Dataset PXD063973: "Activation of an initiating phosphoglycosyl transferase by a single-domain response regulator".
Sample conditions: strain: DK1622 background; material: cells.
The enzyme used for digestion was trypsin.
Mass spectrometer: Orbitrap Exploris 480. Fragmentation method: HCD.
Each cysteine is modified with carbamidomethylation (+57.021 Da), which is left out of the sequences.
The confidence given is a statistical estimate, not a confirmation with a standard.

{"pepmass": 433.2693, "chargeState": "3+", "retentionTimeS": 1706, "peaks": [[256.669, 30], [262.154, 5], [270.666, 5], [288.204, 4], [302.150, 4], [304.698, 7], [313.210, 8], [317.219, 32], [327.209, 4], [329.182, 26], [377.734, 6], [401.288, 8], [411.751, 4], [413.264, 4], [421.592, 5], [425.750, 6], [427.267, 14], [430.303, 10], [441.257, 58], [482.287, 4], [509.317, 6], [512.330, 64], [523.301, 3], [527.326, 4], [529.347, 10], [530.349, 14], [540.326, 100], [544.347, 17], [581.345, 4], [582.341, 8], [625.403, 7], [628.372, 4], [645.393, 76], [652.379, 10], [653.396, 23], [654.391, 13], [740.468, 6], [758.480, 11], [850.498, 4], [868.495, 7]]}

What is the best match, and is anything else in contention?
GRLNVLTNILGK - 99%

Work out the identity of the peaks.
317.219 y3+ +LGK | 430.303 y4+ +I | 544.347 y5+ +N | 645.393 y6+ +T | 758.480 y7+ +L | 441.257 b4+ | 540.326 b5+ +V | 270.666 b5++ | 377.734 b7++ +LT | 868.495 b8+ +N | 628.372 y6-NH3+ | 740.468 y7-H2O+ | 523.301 b5-NH3+ | 262.154 b5-NH3++ | 850.498 b8-H2O+ | 425.750 b8-H2O++ | 482.287 b9-H2O++ | 413.264 a4+ | 512.330 a5+ | 427.267 prec-H2O+++ | 329.182 internal-LTN
Probable co-eluting peptide: VRVPEALQLLR, 3+, precursor 431.94. Ions: 288.204 y2+ | 401.288 y3+ | 529.347 y4+ | 581.345 b5+ | 652.379 b6+